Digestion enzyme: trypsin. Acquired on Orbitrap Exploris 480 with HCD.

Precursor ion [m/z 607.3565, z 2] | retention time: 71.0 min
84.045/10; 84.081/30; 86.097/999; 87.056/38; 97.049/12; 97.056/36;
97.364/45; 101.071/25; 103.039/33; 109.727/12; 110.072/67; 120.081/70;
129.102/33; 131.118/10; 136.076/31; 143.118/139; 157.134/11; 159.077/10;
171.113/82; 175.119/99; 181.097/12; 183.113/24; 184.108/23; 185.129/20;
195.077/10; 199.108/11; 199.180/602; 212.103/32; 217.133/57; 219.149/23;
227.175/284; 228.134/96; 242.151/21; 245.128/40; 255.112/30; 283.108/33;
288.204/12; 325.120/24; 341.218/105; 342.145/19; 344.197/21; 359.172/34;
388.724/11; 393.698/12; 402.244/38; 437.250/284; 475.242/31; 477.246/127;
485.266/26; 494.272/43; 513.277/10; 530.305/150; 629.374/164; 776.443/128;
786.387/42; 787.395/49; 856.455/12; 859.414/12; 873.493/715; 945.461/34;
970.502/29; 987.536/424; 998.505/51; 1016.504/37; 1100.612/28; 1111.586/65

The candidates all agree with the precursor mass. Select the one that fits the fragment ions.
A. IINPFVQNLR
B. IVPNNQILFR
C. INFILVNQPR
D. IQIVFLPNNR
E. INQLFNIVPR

Option: A; peptide: IINPFVQNLR. The b and y ions that match come to 14 for A, 2 for B, 3 for C, 3 for D and 3 for E.

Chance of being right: 99%
Fragment assignments: 86.097 immonium L/I, 873.493 y7, 199.180 a2, 987.536 y8, 437.250 y7^2, 227.175 b2, 629.374 y5, 530.305 y4, 776.443 y6, 341.218 b3, 175.119 y1, 228.134 int(IN), 120.081 immonium F, 217.133 int(PF-28), 494.272 y8^2, 245.128 int(PF), 402.244 y3, 87.056 immonium N, 359.172 int(NPF), 212.103 int(NP), 970.502 y8-17, 1100.612 y9, 101.071 immonium Q, 184.108 int(NP-28), 344.197 int(PFV), 288.204 y2, 388.724 y6^2, 513.277 y4-17, 84.045 immonium Q-17